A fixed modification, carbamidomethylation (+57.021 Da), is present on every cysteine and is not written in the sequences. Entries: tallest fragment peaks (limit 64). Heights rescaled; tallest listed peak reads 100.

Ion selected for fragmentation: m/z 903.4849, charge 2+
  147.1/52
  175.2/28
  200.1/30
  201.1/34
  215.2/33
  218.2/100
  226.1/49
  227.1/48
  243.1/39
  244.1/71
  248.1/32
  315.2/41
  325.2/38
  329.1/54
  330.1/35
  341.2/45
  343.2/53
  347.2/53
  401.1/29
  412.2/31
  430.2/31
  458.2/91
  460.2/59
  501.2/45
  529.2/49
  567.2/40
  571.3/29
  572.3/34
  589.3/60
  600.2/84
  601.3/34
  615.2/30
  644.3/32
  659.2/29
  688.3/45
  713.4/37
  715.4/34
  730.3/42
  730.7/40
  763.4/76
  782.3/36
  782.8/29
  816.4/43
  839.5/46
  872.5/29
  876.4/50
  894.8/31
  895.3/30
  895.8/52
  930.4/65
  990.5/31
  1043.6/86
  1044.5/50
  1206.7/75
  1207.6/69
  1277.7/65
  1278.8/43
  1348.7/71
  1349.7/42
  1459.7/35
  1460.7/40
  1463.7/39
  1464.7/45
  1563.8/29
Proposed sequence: KDVDAAYLNKVELEAK
Certainty: 0.99
Other possibilities: n/a
Modifications: none
Formula: C80H132N20O27
Theoretical neutral mass: 1804.9571 Da
Error: -1.0 ppm
Share of listed intensity explained: 65%
Taxon: Homo sapiens
Explained peaks:
mz,ion
147.1,y1
218.2,y2
347.2,y3
460.2,y4
589.3,y5
688.3,y6
816.4,y7
930.4,y8
1043.6,y9
1206.7,y10
1277.7,y11
1348.7,y12
1463.7,y13
839.5,y15++
244.1,b2
343.2,b3
458.2,b4
529.2,b5
600.2,b6
763.4,b7
876.4,b8
990.5,b9
1459.7,b13
200.1,y2-H2O
571.3,y5-H2O
226.1,b2-H2O
315.2,a3
572.3,a6 or y5-NH3
894.8,p-H2O++
895.3,p-NH3++
601.3,b6 iso1
1044.5,y9 iso1
1207.6,y10 iso1
1278.8,y11 iso1
1349.7,y12 iso1
1460.7,b13 iso1

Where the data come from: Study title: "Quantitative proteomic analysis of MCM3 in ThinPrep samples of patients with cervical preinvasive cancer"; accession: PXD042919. Organism of origin: Homo sapiens. Pilot clinical proteomics study testing whether proteins measured in residual ThinPrep cervical cytology samples (notably MCM3 and EVPL) can discriminate women with no lesion (NILM), ASC-US and low-grade lesion or worse (≥LSIL). These runs are the label-free DDA shotgun analyses of individual patient ThinPrep samples, measured in monthly batches on two Orbitrap instruments; targeted PRM was used for quantification. Sample details: material: cervical cytology cells (ThinPrep liquid-based sample); method: Orbitrap Fusion Lumos, DDA. Digest: trypsin. Fragments were measured at unit resolution, so match them within 0.5 m/z.